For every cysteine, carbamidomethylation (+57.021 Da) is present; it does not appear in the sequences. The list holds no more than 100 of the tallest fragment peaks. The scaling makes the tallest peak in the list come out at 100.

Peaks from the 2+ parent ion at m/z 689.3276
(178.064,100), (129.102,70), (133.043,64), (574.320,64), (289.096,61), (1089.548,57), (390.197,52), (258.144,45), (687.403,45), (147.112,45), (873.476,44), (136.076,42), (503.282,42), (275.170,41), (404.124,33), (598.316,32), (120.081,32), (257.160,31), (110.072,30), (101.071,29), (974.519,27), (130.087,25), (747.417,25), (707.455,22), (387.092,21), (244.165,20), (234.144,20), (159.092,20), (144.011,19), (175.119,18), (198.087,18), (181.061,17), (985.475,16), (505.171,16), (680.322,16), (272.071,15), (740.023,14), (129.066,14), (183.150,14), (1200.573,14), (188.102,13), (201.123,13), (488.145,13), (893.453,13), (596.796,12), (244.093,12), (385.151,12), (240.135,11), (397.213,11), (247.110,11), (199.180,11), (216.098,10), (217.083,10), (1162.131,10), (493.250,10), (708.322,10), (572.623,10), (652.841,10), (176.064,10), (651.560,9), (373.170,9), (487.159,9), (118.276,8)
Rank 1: CQDTWLALDQK
Estimated confidence: firm, 99%
Chemical formula: C59H92N16O20S; Share of listed intensity explained: 60%; Backbone bonds with an ion: 9 of 10; Protein's organism: Homo sapiens; Stretches of unproven order: C1-Q2
What each peak is:
* 147.11 = y1
* 275.17 = y2
* 390.20 = y3
* 503.28 = y4
* 574.32 = y5
* 687.40 = y6
* 873.48 = y7
* 974.52 = y8
* 1089.55 = y9
* 289.10 = b2
* 404.12 = b3
* 505.17 = b4
* 129.10 = y1-H2O
* 130.09 = y1-NH3
* 257.16 = y2-H2O
* 258.14 = y2-NH3
* 373.17 = y3-NH3
* 1200.57 = y10-NH3
* 272.07 = b2-NH3
* 387.09 = b3-NH3
* 487.16 = b4-H2O
* 488.15 = b4-NH3
* 133.04 = a1
* 680.32 = p-H2O^2
* 216.10 = int(QD-CO)
* 217.08 = int(DT)
* 244.09 = int(QD)
* 101.07 = immonium Q
* 159.09 = immonium W

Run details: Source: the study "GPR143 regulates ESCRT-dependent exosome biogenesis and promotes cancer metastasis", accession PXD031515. The sample was sourced from Homo sapiens. The instrument was Q Exactive.